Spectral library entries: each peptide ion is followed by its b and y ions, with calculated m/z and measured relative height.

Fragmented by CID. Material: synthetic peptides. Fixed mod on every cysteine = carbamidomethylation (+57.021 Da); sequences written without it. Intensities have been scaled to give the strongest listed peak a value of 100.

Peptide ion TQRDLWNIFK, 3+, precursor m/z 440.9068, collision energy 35
147.1128 11 y1
147.5943 1 y2^2
230.1135 10 b2
251.1244 8 b4^2
261.1577 5 y4^2
294.1812 65 y2
307.6665 20 b5^2
354.1974 23 y5^2
386.2146 2 b3
400.7061 61 b6^2
407.2653 36 y3
410.7394 14 y6^2
457.7276 8 b7^2
468.2529 2 y7^2
501.2416 13 b4
514.2696 19 b8^2
521.3082 100 y4
546.3035 42 y8^2
587.8038 19 b9^2
610.3328 35 y9^2
614.3256 28 b5
707.3875 36 y5
800.4050 5 b6
820.4716 3 y6
914.4479 2 b7

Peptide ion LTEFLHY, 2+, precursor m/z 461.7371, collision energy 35
182.0812 6 y1
215.1390 40 b2
319.1401 5 y2
344.1816 3 b3
405.1951 4 y6^2
432.2242 11 y3
491.2500 4 b4
579.2925 26 y4
604.3341 2 b5
708.3351 100 y5
741.3930 8 b6
809.3828 14 y6

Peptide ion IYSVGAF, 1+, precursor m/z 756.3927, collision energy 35
237.1234 2 y2
277.1547 7 b2
294.1448 5 y3
364.1867 5 b3
393.2133 27 y4
463.2551 9 b4
480.2453 28 y5
520.2766 13 b5
591.3137 100 b6
643.3086 3 y6

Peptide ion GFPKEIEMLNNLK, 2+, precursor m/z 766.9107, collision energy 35
488.2827 5 y4
559.2875 3 b5
601.3668 4 y5
616.3394 2 y10^2
637.3159 1 b11^2
664.8658 100 y11^2
672.3715 4 b6
693.8579 3 b12^2
732.4073 8 y6
738.4000 2 y12^2
801.4141 3 b7
861.4499 9 y7
932.4546 2 b8
974.5339 11 y8
1045.5387 4 b9
1103.5765 16 y9
1159.5817 2 b10
1231.6715 2 y10
1273.6245 1 b11
1328.7242 3 y11
1386.7086 3 b12

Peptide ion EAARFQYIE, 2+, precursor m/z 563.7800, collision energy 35
201.0870 1 b2
261.1445 28 y2
424.2078 55 y3
428.2252 5 b4
433.7114 34 b7^2
463.7402 1 y7^2
490.2534 100 b8^2
499.2587 5 y8^2
552.2664 5 y4
575.2936 3 b5
699.3348 4 y5
703.3522 26 b6
855.4359 3 y6
866.4155 43 b7
926.4730 3 y7
979.4996 36 b8

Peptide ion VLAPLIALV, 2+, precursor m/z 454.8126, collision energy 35
213.1598 9 b2
231.1703 11 y2
284.1969 11 b3
302.2074 42 y3
381.2496 6 b4
415.2915 13 y4
494.3337 11 b5
607.4178 100 b6
625.4283 21 y6
678.4549 34 b7
696.4655 11 y7
791.5389 47 b8
809.5495 4 y8

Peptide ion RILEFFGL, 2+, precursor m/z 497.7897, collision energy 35
189.1234 41 y2
270.1924 2 b2
336.1918 36 y3
383.2765 13 b3
403.7316 6 b6^2
432.2423 33 b7^2
483.2602 25 y4
512.3191 27 b4
612.3028 9 y5
659.3875 49 b5
725.3868 3 y6
806.4559 100 b6
863.4774 43 b7

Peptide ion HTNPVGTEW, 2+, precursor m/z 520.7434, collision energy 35
205.0972 36 y1
334.1397 23 y2
353.1568 7 b3
354.1772 3 b7^2
418.6985 4 b8^2
435.1874 5 y3
492.2089 26 y4
549.2780 35 b5
591.2773 1 y5
606.2994 8 b6
688.3301 11 y6
707.3471 50 b7
836.3897 100 b8

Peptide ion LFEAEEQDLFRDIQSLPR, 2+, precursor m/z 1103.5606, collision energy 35
385.2558 5 y3
390.2024 2 b3
461.2395 4 b4
472.2878 7 y4
566.3171 2 y9^2
590.2820 8 b5
600.3464 14 y5
622.8591 59 y10^2
680.3726 6 y11^2
689.8355 2 b11^2
713.4304 100 y6
719.3246 8 b6
744.4019 38 y12^2
747.3490 7 b12^2
803.8910 14 b13^2
808.9232 25 y13^2
828.4574 22 y7
847.3832 11 b7
867.9203 8 b14^2
873.4445 5 y14^2
908.9630 47 y15^2
911.4363 8 b15^2
962.4102 14 b8
967.9783 18 b16^2
973.4843 18 y16^2
984.5585 5 y8
1016.5048 16 b17^2
1047.0186 14 y17^2
1075.4943 14 b9
1131.6270 4 y9
1244.7109 29 y10
1359.7379 2 y11
1378.6637 11 b11
1493.6907 79 b12
1606.7748 5 b13
1734.8334 7 b14
1821.8654 2 b15
1934.9495 15 b16

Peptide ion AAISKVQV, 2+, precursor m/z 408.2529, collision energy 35
118.0863 2 y1
143.0815 15 b2
246.1448 4 y2
256.1656 21 b3
337.2158 100 y6^2
343.1976 8 b4
345.2133 4 y3
349.7134 20 b7^2
372.7343 6 y7^2
471.2926 3 b5
473.3082 13 y4
560.3402 74 y5
570.3610 6 b6
673.4243 75 y6
698.4196 21 b7
744.4614 1 y7

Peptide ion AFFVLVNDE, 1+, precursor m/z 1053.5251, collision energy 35
366.1812 5 b3
377.1303 2 y3
465.2496 14 b4
578.3337 60 b5
589.2828 20 y5
677.4021 100 b6
688.3512 12 y6
791.4450 32 b7
835.4196 12 y7
906.4720 67 b8
982.4880 9 y8

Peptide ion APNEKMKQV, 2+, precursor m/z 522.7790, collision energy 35
169.0972 2 b2
246.1448 9 y2
283.1401 2 b3
374.2398 6 y3
400.2102 6 b7^2
412.1827 9 b4
438.7340 20 y7^2
464.2395 100 b8^2
487.2604 67 y8^2
505.2803 25 y4
540.2776 8 b5
633.3752 11 y5
671.3181 12 b6
762.4178 8 y6
799.4131 39 b7
876.4608 10 y7

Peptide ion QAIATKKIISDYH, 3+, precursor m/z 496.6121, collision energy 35
156.0768 16 y1
200.1030 3 b2
313.1870 5 b3
319.1401 100 y2
371.2345 5 b7^2
374.1872 11 y6^2
427.7766 11 b8^2
434.1670 3 y3
438.2347 22 y7^2
484.3186 54 b9^2
485.2718 41 b5
502.2822 3 y8^2
521.1990 27 y4
527.8346 3 b10^2
552.8060 11 y9^2
585.3481 65 b11^2
588.3246 24 y10^2
613.3668 5 b6
634.2831 24 y5
644.8666 24 y11^2
666.8797 22 b12^2
680.3852 19 y12^2
747.3672 16 y6